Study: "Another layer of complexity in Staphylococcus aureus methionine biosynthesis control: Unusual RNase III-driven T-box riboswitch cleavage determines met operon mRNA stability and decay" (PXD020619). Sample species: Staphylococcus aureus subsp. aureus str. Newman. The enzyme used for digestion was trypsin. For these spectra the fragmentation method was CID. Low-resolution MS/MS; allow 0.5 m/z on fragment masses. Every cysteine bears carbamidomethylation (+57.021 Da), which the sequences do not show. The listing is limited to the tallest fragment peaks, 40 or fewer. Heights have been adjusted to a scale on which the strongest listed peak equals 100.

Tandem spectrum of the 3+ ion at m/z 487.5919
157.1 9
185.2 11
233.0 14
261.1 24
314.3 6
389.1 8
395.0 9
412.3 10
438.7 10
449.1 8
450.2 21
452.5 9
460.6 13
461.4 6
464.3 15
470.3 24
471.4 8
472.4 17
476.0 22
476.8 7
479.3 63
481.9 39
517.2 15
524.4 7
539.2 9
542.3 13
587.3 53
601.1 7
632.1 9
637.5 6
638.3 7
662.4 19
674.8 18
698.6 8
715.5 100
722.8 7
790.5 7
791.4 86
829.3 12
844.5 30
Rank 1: no confident match
Measured neutral mass: 1459.754 Da